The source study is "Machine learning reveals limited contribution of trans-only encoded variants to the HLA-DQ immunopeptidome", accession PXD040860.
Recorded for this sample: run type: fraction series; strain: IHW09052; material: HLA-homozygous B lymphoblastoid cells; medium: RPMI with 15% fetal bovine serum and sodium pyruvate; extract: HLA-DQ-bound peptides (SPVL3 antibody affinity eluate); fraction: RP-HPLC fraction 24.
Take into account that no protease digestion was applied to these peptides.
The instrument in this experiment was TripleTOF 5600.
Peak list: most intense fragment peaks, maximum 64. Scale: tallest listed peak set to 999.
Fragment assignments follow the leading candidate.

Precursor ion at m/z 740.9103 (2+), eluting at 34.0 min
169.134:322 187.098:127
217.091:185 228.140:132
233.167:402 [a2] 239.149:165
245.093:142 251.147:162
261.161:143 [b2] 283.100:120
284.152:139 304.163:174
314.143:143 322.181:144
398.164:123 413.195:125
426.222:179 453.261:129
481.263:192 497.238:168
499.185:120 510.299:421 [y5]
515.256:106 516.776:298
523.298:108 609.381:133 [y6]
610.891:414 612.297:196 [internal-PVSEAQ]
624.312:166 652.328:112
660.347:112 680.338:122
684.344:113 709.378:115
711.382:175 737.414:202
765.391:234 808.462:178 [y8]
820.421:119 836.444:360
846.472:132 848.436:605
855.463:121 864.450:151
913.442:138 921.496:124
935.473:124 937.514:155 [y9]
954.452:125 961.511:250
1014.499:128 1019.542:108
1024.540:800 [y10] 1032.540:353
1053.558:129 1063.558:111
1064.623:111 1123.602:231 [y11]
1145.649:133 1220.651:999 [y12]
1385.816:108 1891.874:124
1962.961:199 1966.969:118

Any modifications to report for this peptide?
No modifications to list.

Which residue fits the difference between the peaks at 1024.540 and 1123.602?
Here the gap is 99.062, a match for valine (V) with its residue mass of 99.068.

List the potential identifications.
#1 LFPVSEAQVHLALG - 0.99

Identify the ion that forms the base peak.
m/z 1220.651 is labelled y12, which refers to the last 12 residues (PVSEAQVHLALG), charge 1+.

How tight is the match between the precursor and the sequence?
Using the theoretical m/z of 740.9116, one obtains an error of -1.7 ppm.

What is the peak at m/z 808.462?
You are looking at y8 at m/z 808.462, which corresponds to the last 8 residues (AQVHLALG), charge 1+.

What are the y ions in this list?
y5, y6, y8, y9, y10, y11 and y12.